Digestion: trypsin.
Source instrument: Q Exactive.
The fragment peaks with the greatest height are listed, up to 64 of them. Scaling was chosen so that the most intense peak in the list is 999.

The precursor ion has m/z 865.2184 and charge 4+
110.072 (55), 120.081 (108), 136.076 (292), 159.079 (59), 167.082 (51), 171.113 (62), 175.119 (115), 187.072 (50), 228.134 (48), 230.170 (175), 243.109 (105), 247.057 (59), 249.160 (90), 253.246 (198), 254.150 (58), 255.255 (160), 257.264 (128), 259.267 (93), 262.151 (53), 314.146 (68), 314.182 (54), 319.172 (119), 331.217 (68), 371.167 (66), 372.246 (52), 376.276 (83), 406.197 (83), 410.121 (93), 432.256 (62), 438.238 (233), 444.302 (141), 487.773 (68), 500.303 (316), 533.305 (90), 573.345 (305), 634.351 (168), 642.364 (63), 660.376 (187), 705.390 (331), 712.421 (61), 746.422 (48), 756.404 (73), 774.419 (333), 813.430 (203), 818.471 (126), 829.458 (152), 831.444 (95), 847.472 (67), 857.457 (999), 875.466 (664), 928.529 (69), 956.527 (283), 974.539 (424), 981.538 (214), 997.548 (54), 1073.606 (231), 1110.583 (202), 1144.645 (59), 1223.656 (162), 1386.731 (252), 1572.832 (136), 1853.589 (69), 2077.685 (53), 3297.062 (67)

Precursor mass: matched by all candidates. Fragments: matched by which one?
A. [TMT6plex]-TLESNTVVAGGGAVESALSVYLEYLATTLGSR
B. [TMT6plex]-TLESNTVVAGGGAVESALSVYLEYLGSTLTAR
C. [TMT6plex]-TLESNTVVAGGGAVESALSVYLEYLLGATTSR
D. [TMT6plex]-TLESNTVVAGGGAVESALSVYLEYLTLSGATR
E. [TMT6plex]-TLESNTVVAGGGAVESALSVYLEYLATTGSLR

The answer is [TMT6plex]-TLESNTVVAGGGAVESALSVYLEYLATTLGSR, option A. Match counts for b and y ions: 22 for A, 17 for B, 18 for C, 17 for D and 20 for E.

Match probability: 0.99
Annotated peaks: Imm-Y (136.076) | int. VA (171.113) | y1 (175.119) | int. VAG (228.134) | intact tag (230.170) | int. AGGG (243.109) | y2 (262.151) | y3 (319.172) | b1 (331.217) | int. YLE (406.197) | y4 (432.256) | b2 (444.302) | y5 (533.305) | b3 (573.345) | y6 (634.351) | b4-H2O (642.364) | b4 (660.376) | y7 (705.390) | a5 (746.422) | b5-H2O (756.404) | b5 (774.419) | y8 (818.471) | a6 (847.472) | b6-H2O (857.457) | b6 (875.466) | b7-H2O (956.527) | b7 (974.539) | y9 (981.538) | b8 (1073.606) | y10 (1110.583) | b9 (1144.645) | y11 (1223.656) | b13 (1386.731) | y14 (1572.832)